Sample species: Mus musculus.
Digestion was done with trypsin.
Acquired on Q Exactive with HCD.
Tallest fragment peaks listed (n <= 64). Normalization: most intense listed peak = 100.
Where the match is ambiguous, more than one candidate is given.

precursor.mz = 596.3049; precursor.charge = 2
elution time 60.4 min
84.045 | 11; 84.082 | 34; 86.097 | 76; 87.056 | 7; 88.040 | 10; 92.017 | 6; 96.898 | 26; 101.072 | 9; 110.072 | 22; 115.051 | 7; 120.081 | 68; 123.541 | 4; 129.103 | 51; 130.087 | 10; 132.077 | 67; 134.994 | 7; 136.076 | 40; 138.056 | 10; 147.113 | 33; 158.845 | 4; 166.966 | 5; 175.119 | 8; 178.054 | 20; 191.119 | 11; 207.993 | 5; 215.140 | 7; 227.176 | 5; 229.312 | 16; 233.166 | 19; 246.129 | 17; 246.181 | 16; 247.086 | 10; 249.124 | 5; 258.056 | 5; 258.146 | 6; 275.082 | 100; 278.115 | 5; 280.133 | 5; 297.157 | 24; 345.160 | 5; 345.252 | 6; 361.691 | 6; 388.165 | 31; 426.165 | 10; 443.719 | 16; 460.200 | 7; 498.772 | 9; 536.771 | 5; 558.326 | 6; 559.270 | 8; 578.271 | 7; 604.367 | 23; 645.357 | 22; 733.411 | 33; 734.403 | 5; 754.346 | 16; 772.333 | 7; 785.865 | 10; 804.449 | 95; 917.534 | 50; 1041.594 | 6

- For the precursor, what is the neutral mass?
  1190.595 Da, the result of (m/z minus 1.00728) times 2.

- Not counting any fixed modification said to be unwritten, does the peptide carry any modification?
  Yes, namely carbamidomethylation on C2 and deamidation on Q5.

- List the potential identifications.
  NC(+57.02)IAQ(+0.98)TSAVVK (99%)

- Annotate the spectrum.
  imm. K-NH3 at 84.082 | imm. L/I at 86.097 | a1 at 87.056 | y1-H2O at 129.103 | y1-NH3 at 130.087 | y1 at 147.113 | y2 at 246.181 | a2 at 247.086 | b2-NH3 at 258.056 | internal SAV at 258.146 | b2 at 275.082 | internal C(+57.02)IA at 345.160 | y3 at 345.252 | b3 at 388.165 | y6 at 604.367 | y7 at 733.411 | y8 at 804.449 | y9 at 917.534

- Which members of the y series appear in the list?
  y1, y2, y3, y6, y7, y8 and y9.

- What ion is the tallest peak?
  m/z 275.082 = b2; the first 2 residues (NC), charge 1+.